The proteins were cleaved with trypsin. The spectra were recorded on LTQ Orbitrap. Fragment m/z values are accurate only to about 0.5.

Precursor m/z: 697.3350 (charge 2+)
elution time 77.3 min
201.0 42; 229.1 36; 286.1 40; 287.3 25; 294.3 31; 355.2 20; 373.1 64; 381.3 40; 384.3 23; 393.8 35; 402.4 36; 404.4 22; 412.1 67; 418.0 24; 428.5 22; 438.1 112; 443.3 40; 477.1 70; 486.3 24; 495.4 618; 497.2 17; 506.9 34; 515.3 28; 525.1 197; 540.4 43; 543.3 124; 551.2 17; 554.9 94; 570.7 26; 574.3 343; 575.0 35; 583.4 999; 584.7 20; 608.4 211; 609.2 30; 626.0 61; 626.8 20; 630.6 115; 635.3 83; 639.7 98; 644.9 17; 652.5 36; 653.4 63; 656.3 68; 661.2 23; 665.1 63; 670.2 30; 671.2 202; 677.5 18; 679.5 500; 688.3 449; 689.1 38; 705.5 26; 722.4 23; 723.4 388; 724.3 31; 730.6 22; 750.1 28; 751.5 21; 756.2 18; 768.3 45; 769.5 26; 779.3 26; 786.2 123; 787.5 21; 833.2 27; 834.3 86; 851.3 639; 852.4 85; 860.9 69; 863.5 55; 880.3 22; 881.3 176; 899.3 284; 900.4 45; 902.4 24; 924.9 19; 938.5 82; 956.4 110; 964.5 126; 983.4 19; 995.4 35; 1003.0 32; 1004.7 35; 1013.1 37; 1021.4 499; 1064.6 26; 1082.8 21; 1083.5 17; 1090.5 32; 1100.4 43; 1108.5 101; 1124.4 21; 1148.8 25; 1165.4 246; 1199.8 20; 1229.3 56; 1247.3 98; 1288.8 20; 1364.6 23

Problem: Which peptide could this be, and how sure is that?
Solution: {"DLGSGLQDLGGSM[Oxidation]K": "secure"}

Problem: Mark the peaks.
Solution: [(583.4, "y12++"), (851.3, "y8+"), (495.4, "y5+"), (1021.4, "y10+"), (688.3, "prec-H2O++"), (723.4, "y7+"), (574.3, "y12-H2O++"), (899.3, "b9+"), (1165.4, "y12+"), (608.4, "y6+"), (671.2, "b7+"), (525.1, "b6-H2O+"), (881.3, "b9-H2O+"), (964.5, "y9+"), (543.3, "b6+"), (786.2, "b8+"), (630.6, "y13-H2O++"), (438.1, "y4+"), (956.4, "b10+"), (1108.5, "y11+"), (1247.3, "b13+"), (639.7, "y13++"), (554.9, "y11++"), (834.3, "y8-NH3+"), (852.4, "y8+ isotope"), (938.5, "b10-H2O+"), (477.1, "y5-H2O+"), (412.1, "b5-H2O+"), (373.1, "b4+"), (900.4, "b9+ isotope"), (768.3, "b8-H2O+"), (1100.4, "b12+"), (201.0, "a2+"), (286.1, "b3+"), (381.3, "y3+"), (229.1, "b2+"), (995.4, "b11-H2O+"), (1090.5, "y11-H2O+"), (724.3, "y7+ isotope"), (294.3, "y2+"), (515.3, "a6+"), (833.2, "y8-H2O+"), (355.2, "b4-H2O+"), (1083.5, "b12-NH3+")]

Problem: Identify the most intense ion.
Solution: It is y12++ at m/z 583.4: the last 12 residues (GSGLQDLGGSMK), charge 2+.